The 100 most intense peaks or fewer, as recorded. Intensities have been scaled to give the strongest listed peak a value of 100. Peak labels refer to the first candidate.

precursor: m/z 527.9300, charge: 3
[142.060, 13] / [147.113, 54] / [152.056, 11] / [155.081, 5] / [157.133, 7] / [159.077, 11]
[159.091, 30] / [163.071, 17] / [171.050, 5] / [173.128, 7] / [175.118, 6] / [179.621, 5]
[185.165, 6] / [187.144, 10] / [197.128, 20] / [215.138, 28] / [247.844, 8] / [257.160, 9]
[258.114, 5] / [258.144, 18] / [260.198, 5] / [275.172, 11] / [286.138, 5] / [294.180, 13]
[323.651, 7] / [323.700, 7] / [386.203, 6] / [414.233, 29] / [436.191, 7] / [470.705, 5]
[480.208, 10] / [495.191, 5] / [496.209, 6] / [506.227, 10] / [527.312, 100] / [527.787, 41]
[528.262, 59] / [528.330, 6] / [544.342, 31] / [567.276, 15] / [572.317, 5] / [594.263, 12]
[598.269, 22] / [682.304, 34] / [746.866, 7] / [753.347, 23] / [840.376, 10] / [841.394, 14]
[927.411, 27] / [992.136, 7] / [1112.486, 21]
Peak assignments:
147.113 y1
257.160 y2-18
258.144 y2-17
275.172 y2
286.138 int IGD
386.203 y3-18
414.233 b4
567.276 y4
682.304 y5
753.347 y6
840.376 y7
927.411 y8
Best candidate: KIGDIQSSADYEQK (99%)
PTMs: none
Calculated monoisotopic mass: 1580.7682 Da
Precursor mass error: -0.0 ppm
Bonds covered: 8 of 13
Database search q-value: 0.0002
Source protein: Valine--tRNA ligase (glp-4, Q9U1Q4)
Protein's organism: Caenorhabditis elegans
Measured neutral mass: 1580.768 Da

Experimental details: The sample under study is from Caenorhabditis elegans. Conditions of this sample: material: whole worm lysate, RNA bait pulldown; time: gravid adult; medium: NGM plates with E. coli HB101. Peptides were generated by digestion with trypsin. The mass spectrometer was Q Exactive. Where isotope peaks gave a fragment's charge, it was converted to its singly charged m/z.